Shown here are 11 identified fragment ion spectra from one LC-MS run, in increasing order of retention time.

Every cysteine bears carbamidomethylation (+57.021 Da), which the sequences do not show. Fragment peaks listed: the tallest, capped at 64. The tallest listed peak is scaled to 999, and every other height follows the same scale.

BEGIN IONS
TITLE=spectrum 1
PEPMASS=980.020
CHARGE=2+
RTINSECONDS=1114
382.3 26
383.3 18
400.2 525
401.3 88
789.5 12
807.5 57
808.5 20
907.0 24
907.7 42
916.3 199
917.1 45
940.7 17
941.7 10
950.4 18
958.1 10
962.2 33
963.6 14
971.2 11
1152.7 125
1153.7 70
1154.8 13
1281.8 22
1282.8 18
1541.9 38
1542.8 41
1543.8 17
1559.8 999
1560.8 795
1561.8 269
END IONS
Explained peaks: 1559.8 is b14+, 1560.8 is b14+ 13C, 400.2 is y3+, 1152.7 is b11+, 401.3 is y3+ 13C, 1153.7 is b11+ 13C, 807.5 is y6+, 1542.8 is b14-NH3+, 1541.9 is b14-H2O+, 382.3 is y3-H2O+, 907.0 is b16++, 1281.8 is b12+, 808.5 is y6+ 13C, 1282.8 is b12+ 13C, 1543.8 is b14-NH3+ 13C, 789.5 is y6-H2O+
Sequence: AVRETLAAKPDEYDPRK (good)
Theoretical neutral mass: 1958.0221 Da | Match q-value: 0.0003 | Observed mass: 1958.025 Da

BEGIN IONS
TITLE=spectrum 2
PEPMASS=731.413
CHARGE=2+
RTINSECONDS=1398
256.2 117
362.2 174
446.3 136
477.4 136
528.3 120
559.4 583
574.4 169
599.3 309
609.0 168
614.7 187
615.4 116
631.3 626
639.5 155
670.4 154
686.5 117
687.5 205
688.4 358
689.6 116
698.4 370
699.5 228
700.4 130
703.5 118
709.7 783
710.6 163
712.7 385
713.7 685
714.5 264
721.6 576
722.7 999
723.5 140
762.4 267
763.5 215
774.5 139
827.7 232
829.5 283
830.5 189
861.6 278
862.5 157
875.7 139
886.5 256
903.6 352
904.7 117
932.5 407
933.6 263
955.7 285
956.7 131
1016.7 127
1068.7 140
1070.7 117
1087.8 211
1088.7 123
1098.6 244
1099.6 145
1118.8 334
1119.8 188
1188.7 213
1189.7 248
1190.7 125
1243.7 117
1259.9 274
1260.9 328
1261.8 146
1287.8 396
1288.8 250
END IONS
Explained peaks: 722.7 is precursor-H2O++, 559.4 is y5+, 1287.8 is b12+, 688.4 is y6+, 903.6 is b8+, 955.7 is y8-NH3+, 886.5 is b8-NH3+, 1288.8 is b12+ 13C, 1189.7 is y10-NH3+, 1188.7 is b11+, 1087.8 is b10+, 639.5 is y11++, 670.4 is y6-H2O+, 774.5 is b7+, 446.3 is y4+, 956.7 is y8-NH3+ 13C, 1016.7 is b9+, 1190.7 is y10-NH3+ 13C, 1088.7 is b10+ 13C, 1070.7 is b10-NH3+, 256.2 is b3+, 904.7 is b8+ 13C, 689.6 is y6+ 13C
Sequence: AIAAYQRELATVR (firm)
Theoretical neutral mass: 1460.8100 Da | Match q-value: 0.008 | Observed mass: 1460.811 Da

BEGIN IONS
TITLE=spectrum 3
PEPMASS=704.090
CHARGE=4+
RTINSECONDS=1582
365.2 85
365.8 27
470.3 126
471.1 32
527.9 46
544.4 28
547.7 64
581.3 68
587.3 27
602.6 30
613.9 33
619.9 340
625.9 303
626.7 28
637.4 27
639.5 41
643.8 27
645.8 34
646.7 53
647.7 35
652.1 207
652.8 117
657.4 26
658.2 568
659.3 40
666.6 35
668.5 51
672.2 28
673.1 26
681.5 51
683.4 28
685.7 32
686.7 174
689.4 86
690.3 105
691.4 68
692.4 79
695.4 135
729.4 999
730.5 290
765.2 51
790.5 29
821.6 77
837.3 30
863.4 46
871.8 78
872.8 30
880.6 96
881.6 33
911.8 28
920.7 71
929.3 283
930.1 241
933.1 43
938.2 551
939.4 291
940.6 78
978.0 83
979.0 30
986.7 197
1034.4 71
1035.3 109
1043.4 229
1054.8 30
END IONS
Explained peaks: 729.4 is y6+, 658.2 is b17+++, 938.2 is b16++, 625.9 is b16+++, 730.5 is y6+ 13C, 929.3 is b16-H2O++ or b16-NH3++, 1043.4 is b18++ or y18-H2O++, 986.7 is b17++, 470.3 is y8++, 880.6 is b15++, 365.2 is y6++
Sequence: QQNKPNENPEHNDLTDPIPNEELK (good)
Theoretical neutral mass: 2812.3264 Da | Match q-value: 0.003 | Observed mass: 2812.331 Da

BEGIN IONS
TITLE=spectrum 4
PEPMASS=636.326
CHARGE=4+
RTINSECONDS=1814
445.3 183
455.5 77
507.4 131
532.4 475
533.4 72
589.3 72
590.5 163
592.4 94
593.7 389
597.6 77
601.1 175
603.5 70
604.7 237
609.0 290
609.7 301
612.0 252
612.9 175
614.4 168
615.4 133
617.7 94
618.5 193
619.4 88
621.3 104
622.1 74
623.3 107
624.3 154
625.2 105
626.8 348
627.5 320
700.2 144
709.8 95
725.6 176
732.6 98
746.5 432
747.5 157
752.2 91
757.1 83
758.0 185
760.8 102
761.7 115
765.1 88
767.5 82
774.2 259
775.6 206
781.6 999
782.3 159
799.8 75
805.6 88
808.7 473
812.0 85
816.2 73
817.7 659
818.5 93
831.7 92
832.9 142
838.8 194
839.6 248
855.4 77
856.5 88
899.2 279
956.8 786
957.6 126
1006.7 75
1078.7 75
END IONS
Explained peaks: 781.6 is y22+++, 956.8 is b18++, 817.7 is b16++, 532.4 is y5+, 808.7 is b16-H2O++, 746.5 is y7+, 899.2 is b17++, 774.2 is b15++, 445.3 is y4+, 614.4 is y6-NH3+, 747.5 is y7+ 13C, 805.6 is y14++, 855.4 is y15++, 455.5 is y8++, 799.8 is b23+++, 533.4 is y5+ 13C
Sequence: SLAPHGGTLVNRVDESYDVSGIQK (firm)
Theoretical neutral mass: 2541.2823 Da | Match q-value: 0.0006 | Observed mass: 2541.275 Da

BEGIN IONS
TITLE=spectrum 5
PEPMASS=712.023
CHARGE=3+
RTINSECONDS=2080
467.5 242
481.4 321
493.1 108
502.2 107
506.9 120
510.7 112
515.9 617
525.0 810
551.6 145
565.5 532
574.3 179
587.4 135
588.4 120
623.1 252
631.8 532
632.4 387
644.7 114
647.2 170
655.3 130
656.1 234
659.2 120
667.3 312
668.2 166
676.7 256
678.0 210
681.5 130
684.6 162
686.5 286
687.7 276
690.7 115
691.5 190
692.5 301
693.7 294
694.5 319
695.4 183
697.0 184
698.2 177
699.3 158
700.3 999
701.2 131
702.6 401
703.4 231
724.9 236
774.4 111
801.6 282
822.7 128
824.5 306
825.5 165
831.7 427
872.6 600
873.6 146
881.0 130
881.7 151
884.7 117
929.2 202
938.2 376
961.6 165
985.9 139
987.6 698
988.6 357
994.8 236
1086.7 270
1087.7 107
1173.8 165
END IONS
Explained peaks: 525.0 is b8++ or y14+++, 987.6 is y9+, 872.6 is y8+, 565.5 is b9-H2O++, 631.8 is b10++ or y16+++, 831.7 is b14++, 938.2 is b16++, 988.6 is y9+ 13C, 481.4 is b7++, 667.3 is b11++, 824.5 is b6+, 686.5 is y6+, 801.6 is y7+, 1086.7 is y10+, 623.1 is b10-H2O++, 724.9 is b12++, 994.8 is b17++, 656.1 is y12++, 929.2 is b16-H2O++, 574.3 is b9++, 1173.8 is y11+, 961.6 is b7+, 825.5 is b6+ 13C, 873.6 is y8+ 13C, 587.4 is y5+ or y11++, 681.5 is a5+, 881.0 is b15++, 822.7 is b14-H2O++, 774.4 is b13++, 1087.7 is y10+ 13C
Sequence: LERYFDHSVDADVNVNLK (firm)
Theoretical neutral mass: 2133.0491 Da | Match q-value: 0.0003 | Observed mass: 2133.047 Da

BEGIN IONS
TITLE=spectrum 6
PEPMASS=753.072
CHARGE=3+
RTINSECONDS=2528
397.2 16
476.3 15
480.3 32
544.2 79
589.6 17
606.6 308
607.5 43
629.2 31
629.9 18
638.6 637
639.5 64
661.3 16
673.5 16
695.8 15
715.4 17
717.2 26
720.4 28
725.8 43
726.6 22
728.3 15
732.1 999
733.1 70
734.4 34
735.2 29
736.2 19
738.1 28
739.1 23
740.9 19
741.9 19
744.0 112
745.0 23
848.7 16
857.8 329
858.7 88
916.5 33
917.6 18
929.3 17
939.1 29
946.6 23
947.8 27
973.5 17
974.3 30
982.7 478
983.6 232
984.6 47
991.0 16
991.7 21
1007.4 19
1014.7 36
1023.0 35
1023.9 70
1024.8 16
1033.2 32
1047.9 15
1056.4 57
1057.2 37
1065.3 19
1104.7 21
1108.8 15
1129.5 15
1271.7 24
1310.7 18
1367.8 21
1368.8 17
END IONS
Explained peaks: 638.6 is y10++, 982.7 is b17++ or b9+, 857.8 is b15++, 544.2 is y4+, 1056.4 is b18++, 1023.0 is y17++, 939.1 is b16++
Sequence: LVGIITNRDLRFISDYSM(ox)K (good)
Theoretical neutral mass: 2256.1936 Da | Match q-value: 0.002 | Observed mass: 2256.194 Da

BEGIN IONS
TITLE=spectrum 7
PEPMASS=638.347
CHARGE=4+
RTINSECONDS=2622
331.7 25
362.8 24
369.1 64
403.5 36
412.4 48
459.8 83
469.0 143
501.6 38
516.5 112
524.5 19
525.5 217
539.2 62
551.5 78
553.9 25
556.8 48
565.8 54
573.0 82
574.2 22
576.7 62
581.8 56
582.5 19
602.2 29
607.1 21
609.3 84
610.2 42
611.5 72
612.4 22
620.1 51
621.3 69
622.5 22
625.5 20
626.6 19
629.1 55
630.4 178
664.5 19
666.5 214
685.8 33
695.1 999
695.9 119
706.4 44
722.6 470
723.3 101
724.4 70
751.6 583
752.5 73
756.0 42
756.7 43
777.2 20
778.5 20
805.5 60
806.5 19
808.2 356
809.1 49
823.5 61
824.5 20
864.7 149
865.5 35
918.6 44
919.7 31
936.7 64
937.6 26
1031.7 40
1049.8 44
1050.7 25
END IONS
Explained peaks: 695.1 is y13++, 751.6 is y14++, 722.6 is y21+++, 808.2 is y15++, 525.5 is b11++, 666.5 is y12++, 864.7 is y16++, 469.0 is b10++, 573.0 is b12-H2O++, 936.7 is b10+, 823.5 is b9+, 805.5 is b9-H2O+, 918.6 is b10-H2O+, 1049.8 is b11+, 706.4 is b8-H2O+, 1031.7 is b11-H2O+, 919.7 is b10-H2O+ 13C, 937.6 is b10+ 13C, 1050.7 is b11+ 13C, 824.5 is b9+ 13C, 806.5 is b9-H2O+ 13C
Sequence: QGVTPGLAVILIGDDPASHSYVRGK (good)
Theoretical neutral mass: 2549.3602 Da | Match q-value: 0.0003 | Observed mass: 2549.359 Da

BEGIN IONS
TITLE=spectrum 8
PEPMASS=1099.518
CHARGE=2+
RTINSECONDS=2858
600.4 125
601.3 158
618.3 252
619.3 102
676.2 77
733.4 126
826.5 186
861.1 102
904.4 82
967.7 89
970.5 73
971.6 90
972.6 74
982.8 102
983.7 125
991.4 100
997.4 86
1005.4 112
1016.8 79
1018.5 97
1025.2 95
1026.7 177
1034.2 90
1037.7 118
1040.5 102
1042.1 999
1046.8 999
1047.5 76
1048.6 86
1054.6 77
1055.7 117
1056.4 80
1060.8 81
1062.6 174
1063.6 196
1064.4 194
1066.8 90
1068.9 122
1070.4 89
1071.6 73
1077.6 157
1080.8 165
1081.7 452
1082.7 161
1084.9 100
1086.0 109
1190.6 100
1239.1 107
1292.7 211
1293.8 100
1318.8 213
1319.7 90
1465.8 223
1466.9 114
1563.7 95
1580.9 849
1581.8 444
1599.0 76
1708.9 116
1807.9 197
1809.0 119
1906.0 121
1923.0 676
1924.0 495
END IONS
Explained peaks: 1042.1 is y17++, 1580.9 is b13+, 1923.0 is b16+, 1924.0 is b16+ 13C, 1581.8 is b13+ 13C, 618.3 is y5+, 1465.8 is b12+, 1318.8 is b11+, 1292.7 is y10+, 1807.9 is b15+, 1026.7 is b17++, 1062.6 is b9+, 601.3 is y5-NH3+, 733.4 is y6+, 600.4 is y5-H2O+, 1906.0 is b16-NH3+, 1809.0 is b15+ 13C, 1708.9 is b14+, 1466.9 is b12+ 13C, 619.3 is y5+ 13C, 861.1 is y14++, 982.8 is y16-H2O++, 1293.8 is y10+ 13C, 991.4 is y8-NH3+ or y16++, 1190.6 is b10+, 1563.7 is b13-NH3+, 1319.7 is b11+ 13C, 676.2 is b6-H2O+
Sequence: DTNFSELVRQQFDQVDEK (firm)
Theoretical neutral mass: 2197.0287 Da | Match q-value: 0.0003 | Observed mass: 2197.021 Da

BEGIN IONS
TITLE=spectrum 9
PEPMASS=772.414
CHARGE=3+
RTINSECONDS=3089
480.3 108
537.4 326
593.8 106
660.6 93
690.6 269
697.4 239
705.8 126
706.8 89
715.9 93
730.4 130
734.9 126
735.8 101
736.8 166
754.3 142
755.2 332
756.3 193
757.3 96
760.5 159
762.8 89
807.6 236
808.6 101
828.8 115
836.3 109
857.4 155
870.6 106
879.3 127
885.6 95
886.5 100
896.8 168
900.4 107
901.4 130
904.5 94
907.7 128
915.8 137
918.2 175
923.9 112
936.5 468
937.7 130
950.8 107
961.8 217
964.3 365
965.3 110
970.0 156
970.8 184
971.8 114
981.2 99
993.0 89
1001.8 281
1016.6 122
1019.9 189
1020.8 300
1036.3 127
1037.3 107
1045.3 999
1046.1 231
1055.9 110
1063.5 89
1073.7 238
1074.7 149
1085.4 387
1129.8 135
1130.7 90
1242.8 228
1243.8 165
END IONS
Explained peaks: 1045.3 is y18++, 936.5 is y8+, 1085.4 is b19++, 964.3 is b17++, 755.2 is b13++, 537.4 is y9++, 1020.8 is b18++, 1001.8 is y17++, 690.6 is b12++, 1073.7 is y9+, 807.6 is y7+, 1242.8 is b11+, 1243.8 is b11+ 13C, 1074.7 is y9+ 13C, 1129.8 is b10+, 937.7 is y8+ 13C, 907.7 is b16++, 879.3 is b15++, 1016.6 is b9+, 828.8 is b14++, 836.3 is y14++, 593.8 is y10++, 808.6 is y7+ 13C, 660.6 is y6+, 1130.7 is b10+ 13C
Sequence: LLSSDERQSIIHEFTGLLEK (firm)
Theoretical neutral mass: 2314.2169 Da | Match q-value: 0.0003 | Observed mass: 2314.220 Da

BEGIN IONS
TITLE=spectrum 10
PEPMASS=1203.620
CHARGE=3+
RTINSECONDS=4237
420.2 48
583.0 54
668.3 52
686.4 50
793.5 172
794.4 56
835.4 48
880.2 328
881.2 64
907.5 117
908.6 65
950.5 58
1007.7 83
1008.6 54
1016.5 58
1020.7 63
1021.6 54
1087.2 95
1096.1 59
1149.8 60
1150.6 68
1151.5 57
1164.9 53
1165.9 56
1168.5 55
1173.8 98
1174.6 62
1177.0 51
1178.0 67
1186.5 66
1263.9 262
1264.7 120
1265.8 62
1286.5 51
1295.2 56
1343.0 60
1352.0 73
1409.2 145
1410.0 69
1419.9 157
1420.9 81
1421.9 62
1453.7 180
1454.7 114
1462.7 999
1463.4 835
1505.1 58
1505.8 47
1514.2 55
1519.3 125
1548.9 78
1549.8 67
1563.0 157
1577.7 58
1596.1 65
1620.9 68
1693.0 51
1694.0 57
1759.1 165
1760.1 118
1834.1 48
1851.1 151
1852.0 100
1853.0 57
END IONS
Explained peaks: 1462.7 is y26++, 880.2 is y15++, 1263.9 is y10+, 1453.7 is y26-H2O++ or y26-NH3++, 793.5 is y6+, 1759.1 is y15+, 1419.9 is y12+, 1851.1 is b18+, 1519.3 is y27++, 1264.7 is y10+ 13C, 1760.1 is y15+ 13C, 907.5 is y7+, 1852.0 is b18+ 13C, 1173.8 is b23++, 1420.9 is y12+ 13C, 1548.9 is y13+, 1352.0 is b26++, 1549.8 is y13+ 13C, 908.6 is y7+ 13C, 1020.7 is y8+, 1343.0 is b26-H2O++, 1149.8 is y9+, 1016.5 is y18++, 1694.0 is b16+ 13C, 1295.2 is b25++, 794.4 is y6+ 13C, 1514.2 is b29++, 1164.9 is b23-H2O++, 1693.0 is b16+, 686.4 is b7+
Sequence: ALDADSIPVNFLHAIDGTPLEGVNELNPLYCLK (good)
Theoretical neutral mass: 3607.8232 Da | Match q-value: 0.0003 | Observed mass: 3607.838 Da

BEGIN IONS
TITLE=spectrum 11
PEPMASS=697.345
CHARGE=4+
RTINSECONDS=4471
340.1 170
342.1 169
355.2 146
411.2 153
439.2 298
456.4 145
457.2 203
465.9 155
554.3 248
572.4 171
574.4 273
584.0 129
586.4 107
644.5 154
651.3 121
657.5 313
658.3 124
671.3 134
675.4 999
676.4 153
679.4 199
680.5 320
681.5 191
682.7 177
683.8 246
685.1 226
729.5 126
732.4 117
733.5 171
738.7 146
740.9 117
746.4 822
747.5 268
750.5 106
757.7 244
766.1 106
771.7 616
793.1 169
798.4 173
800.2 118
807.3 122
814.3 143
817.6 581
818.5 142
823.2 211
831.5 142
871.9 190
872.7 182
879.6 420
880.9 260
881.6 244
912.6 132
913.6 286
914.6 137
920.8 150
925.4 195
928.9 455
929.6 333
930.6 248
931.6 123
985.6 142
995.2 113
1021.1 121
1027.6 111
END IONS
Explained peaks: 675.4 is y6+, 746.4 is y7+, 817.6 is y8+, 928.9 is b16++, 879.6 is b15++, 913.6 is b8+ or y9-NH3+, 574.4 is y5+, 747.5 is y7+ 13C, 554.3 is b5-H2O+, 823.2 is b14++, 798.4 is b7+, 572.4 is b5+, 676.4 is y6+ 13C, 818.5 is y8+ 13C, 985.6 is b17++, 912.6 is y9-H2O+, 1021.1 is b18++, 995.2 is y18++
Sequence: EEVVDPEDIDM(ox)LQDLVLAATNEALK (good)
Theoretical neutral mass: 2785.3579 Da | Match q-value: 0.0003 | Observed mass: 2785.351 Da

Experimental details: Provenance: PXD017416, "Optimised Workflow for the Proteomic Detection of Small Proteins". The sample material stems from Bacillus subtilis subsp. subtilis str. 168. Sample conditions: strain: 168 trp+; material: cells (intracellular proteins); extract: Lys-C digest; method: LTQ Orbitrap Elite, CID. Fragmentation was carried out by CID. Low-resolution MS/MS; allow 0.5 m/z on fragment masses.